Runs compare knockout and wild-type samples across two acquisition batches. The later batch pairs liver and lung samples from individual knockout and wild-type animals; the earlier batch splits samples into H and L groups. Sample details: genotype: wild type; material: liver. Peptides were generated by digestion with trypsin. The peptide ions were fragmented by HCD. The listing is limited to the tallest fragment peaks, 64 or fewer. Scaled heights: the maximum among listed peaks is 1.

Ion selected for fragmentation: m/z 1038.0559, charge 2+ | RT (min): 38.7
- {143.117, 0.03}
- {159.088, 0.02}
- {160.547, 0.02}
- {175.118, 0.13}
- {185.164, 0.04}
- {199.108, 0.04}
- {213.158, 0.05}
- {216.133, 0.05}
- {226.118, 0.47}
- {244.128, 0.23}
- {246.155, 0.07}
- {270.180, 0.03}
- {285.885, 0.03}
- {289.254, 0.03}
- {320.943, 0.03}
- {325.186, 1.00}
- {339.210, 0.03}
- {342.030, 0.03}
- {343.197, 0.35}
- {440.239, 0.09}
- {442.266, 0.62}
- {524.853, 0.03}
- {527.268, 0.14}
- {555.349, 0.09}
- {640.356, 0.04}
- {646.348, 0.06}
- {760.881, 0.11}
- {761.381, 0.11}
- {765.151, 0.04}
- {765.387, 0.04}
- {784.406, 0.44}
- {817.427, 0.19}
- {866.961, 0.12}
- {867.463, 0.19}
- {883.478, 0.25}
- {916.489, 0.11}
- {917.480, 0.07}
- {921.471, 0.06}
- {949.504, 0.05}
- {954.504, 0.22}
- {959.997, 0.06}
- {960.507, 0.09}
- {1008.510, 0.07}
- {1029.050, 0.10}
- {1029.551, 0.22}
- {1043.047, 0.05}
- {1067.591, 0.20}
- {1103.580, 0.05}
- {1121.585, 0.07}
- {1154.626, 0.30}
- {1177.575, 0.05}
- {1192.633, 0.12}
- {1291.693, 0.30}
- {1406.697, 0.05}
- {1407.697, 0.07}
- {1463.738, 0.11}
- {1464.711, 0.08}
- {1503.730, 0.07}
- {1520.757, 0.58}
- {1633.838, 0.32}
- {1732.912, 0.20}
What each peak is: 175.118 y1 | 185.164 VL-CO internal | 213.158 VL internal | 216.133 a2 | 226.118 b2-H2O | 244.128 b2 | 246.155 y2 | 270.180 VLG internal | 325.186 b3-H2O | 343.197 b3 | 440.239 y4 | 442.266 b4 | 527.268 y5 | 555.349 b5 | 640.356 y6 | 646.348 b13 2+ | 760.881 y16 2+ | 761.381 y16 2+ M+1 | 784.406 b8 | 817.427 y17 2+ | 866.961 y18 2+ | 867.463 y18 2+ M+1 | 883.478 y9 | 916.489 y19 2+ | 921.471 b9 | 954.504 y10 | 959.997 y20 2+ | 960.507 y20 2+ M+1 | 1008.510 b10 | 1029.050 precursor-H2O 2+ | 1029.551 precursor-NH3 2+ | 1067.591 y11 | 1103.580 b11-H2O | 1121.585 b11 | 1154.626 y12 | 1192.633 b12 | 1291.693 b13 | 1406.697 y14 | 1407.697 y14 M+1 | 1463.738 y15 | 1503.730 y16-NH3 | 1520.757 y16 | 1633.838 y17 | 1732.912 y18
First choice: [Carbamidomethyl]-VSVVLGGDHSLAVGSISGHAR
Assignment confidence: highly likely, 85%
Other candidates: another sequence or form (less likely, 15%)
Mods: carbamidomethylation on the N-terminus | Molecular formula: C88H147N29O29 | Theoretical neutral mass: 2074.0920 Da | Mass error: +2.6 ppm | Backbone bonds with an ion: 18 of 20 | Neutral mass: 2074.097 Da | Order not shown by the fragments: G14-S15, G18-H19